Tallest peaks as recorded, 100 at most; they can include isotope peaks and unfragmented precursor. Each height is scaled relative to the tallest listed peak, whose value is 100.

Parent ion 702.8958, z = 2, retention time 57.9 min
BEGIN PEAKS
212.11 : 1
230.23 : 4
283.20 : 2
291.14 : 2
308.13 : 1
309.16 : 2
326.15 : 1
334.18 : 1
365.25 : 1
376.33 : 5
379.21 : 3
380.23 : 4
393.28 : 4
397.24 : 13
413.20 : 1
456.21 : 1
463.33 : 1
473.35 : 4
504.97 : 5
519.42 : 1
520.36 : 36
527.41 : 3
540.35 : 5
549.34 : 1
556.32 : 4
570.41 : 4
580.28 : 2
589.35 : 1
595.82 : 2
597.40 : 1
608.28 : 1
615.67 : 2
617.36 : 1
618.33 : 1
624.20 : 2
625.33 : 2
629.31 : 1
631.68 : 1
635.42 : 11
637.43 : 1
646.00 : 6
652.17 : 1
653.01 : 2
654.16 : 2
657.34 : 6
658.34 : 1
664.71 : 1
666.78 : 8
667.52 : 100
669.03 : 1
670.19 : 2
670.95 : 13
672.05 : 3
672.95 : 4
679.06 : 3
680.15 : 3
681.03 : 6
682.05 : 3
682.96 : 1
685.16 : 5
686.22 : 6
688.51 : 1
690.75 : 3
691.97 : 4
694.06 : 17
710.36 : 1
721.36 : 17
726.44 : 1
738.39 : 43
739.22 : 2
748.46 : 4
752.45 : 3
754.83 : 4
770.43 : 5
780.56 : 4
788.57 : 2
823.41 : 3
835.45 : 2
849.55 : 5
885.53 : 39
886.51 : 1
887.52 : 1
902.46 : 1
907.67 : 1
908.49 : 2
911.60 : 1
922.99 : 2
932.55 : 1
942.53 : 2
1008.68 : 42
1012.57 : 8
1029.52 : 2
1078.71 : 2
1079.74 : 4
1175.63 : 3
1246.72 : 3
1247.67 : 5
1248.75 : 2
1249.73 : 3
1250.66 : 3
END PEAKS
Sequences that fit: {"NPNAPMLPPPK(+229.16)": "99%"}
Elemental formula: C61[13C]4H106N15[15N]O16S
Intensity explained: 50%
Backbone bonds with an ion: 8 of 10
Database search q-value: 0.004
Organism: Homo sapiens
Measured neutral mass: 1403.777 Da
Order not shown by the fragments: P2-N3, P5-M6
Ion assignments: 667.52 is y4 | 738.39 is b7 | 1008.68 is y7 | 721.36 is b7-NH3 | 694.06 is p-H2O(2+) | 397.24 is b4 | 1012.57 is b10-NH3 | 646.00 is y10(2+) | 540.35 is y8(2+) | 504.97 is y7(2+) | 376.33 is y1 | 380.23 is b4-NH3 | 473.35 is y2 | 570.41 is y3 | 1079.74 is y8 | 780.56 is y5 | 379.21 is b4-H2O | 739.22 is b7 M+1 | 1029.52 is b10 | 625.33 is b6

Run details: Sampled organism(s): Homo sapiens. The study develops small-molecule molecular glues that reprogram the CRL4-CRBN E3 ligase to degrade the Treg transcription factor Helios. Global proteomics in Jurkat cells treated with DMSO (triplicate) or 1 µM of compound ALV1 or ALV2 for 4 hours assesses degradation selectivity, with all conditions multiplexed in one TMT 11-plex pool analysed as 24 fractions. The sample: run type: fraction series; strain: Jurkat; material: cells; health: T-cell acute lymphoblastic leukemia cell line; time: 4 hours; tmt channels: vehicle (DMSO) x3, ALV1 1 µM, ALV2 1 µM; fraction: 10. Digest: trypsin. The peptide ions were fragmented by CID; the mass spectrometer was Orbitrap Fusion Lumos. The fragment scans are low resolution (about ±0.5 m/z).